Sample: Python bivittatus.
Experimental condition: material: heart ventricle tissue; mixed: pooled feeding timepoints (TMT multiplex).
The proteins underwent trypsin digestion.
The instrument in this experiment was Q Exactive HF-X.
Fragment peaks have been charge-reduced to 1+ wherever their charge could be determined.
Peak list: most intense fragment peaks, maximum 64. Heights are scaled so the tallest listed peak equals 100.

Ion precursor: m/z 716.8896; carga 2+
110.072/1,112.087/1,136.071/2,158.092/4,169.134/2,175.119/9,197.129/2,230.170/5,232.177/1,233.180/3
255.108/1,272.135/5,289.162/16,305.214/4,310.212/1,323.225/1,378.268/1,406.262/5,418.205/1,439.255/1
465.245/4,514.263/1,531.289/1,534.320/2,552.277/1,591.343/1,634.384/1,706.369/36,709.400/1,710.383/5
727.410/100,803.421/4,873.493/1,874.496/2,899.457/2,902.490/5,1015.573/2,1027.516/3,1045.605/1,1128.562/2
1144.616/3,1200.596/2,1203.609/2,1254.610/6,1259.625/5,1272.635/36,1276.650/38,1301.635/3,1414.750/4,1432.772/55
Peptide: [TMTpro]-TQGDPVLENR (99%)
PTMs: a TMTpro tag on the N-terminus; Elemental formula: C54[13C]7H102N16[15N]2O21; Calculated mass: 1431.7642 Da; Share of listed intensity explained: 69%; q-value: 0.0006; Protein match: La-related protein 4 isoform X1 (LARP4, A0A9F2R4Z1); Species: Python bivittatus; Observed mass: 1431.765 Da; Residues whose order the peaks leave open: none
What each peak is: 112.087 (imm. R-NH3), 158.092 (y1-NH3), 169.134 (internal PV-CO), 175.119 (y1), 197.129 (internal PV), 272.135 (y2-NH3), 289.162 (y2), 305.214 (tag ion), 310.212 (internal PVL), 378.268 (a1), 406.262 (b1), 418.205 (y3), 439.255 (internal PVLE), 514.263 (y9++), 531.289 (y4), 534.320 (b2), 591.343 (b3), 706.369 (b4), 709.400 (y6-H2O), 710.383 (y6-NH3), 727.410 (y6), 803.421 (b5), 874.496 (a6), 899.457 (y8), 902.490 (b6), 1015.573 (b7), 1027.516 (y9), 1144.616 (b8), 1432.772 (precursor)